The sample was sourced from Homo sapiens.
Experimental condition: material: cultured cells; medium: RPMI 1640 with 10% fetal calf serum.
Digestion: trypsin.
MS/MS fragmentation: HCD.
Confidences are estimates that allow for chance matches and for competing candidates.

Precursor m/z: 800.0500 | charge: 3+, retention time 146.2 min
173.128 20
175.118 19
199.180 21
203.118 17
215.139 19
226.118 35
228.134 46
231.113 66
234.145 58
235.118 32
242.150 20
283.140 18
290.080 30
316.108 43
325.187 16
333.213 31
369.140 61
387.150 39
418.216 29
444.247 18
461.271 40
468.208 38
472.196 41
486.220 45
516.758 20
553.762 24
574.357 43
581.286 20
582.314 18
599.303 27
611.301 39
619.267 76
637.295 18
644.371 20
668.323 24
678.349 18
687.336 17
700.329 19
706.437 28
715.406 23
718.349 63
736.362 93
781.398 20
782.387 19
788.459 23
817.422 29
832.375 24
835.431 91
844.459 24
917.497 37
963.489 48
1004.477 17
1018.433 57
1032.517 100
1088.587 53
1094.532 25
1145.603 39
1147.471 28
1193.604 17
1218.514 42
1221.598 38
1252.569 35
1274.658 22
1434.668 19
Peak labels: 228.134: int(VQ), 234.145: y(2), 235.118: b(2), 242.150: int(IQ), 290.080: int(C[Carbamidomethyl]E), 333.213: y(3), 418.216: b(8)^2, 444.247: y(4)-NH3, 461.271: y(4), 516.758: y(9)^2, 574.357: y(5), 599.303: int(PSVESV), 637.295: b(6), 718.349: b(7)-H2O, 736.362: b(7), 788.459: y(7), 817.422: b(8)-H2O, 835.431: b(8), 917.497: y(8), 963.489: b(9), 1032.517: y(9), 1145.603: y(10), 1252.569: b(11), 1274.658: y(11), 1434.668: y(12)
Ranking:
1. HPSVESVVQC[Carbamidomethyl]EIDEDVIQVSK isolated at M+1, probable
Elemental formula: C101H165N27O38S | Explained intensity: 46% | Bonds covered: 14 of 20 | Protein: Spermidine synthase (SRM, P19623) | Position in protein: 114-134